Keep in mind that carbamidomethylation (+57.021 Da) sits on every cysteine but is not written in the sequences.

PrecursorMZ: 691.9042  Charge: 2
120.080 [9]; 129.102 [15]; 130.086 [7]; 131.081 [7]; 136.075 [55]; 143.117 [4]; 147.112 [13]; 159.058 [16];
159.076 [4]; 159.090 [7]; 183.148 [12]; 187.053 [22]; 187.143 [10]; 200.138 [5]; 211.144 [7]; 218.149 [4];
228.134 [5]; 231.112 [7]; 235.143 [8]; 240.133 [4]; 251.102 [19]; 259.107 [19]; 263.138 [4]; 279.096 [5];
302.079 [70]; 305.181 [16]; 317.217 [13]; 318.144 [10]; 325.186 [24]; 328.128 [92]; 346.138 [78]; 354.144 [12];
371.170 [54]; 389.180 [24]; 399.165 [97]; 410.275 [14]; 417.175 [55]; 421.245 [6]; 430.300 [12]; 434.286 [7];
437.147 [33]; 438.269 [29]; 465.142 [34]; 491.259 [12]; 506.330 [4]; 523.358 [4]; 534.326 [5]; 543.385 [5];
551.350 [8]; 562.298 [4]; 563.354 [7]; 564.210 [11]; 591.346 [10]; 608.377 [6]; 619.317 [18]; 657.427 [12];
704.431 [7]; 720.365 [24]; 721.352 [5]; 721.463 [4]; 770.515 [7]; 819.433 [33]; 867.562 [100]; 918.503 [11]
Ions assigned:
120.080 imm. F
129.102 y1-H2O
130.086 y1-NH3
131.081 int(SA-CO)
147.112 y1
159.076 int(SA)
183.148 int(PL-CO)
200.138 int(LN-CO)
211.144 int(PL)
228.134 int(LN)
231.112 a2
259.107 b2
317.217 y3
318.144 a3
325.186 int(PLN)
328.128 b3-H2O
346.138 b3
389.180 a4
399.165 b4-H2O
417.175 b4
430.300 y4
434.286 y8 2+
438.269 int(PLNL)
543.385 y5
551.350 int(PLNLI)
608.377 int(PLNLIG)
657.427 y6
770.515 y7
867.562 y8
Possible sequences:
* [Gln->pyro-Glu]-QFSAVPLNLIGLK, probability 0.99
Organism: Homo sapiens | Measured neutral mass: 1381.794 Da | Order not shown by the fragments: Q1-F2, G11-L12

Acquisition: The sample is from Homo sapiens. Peptides were fragmented with HCD.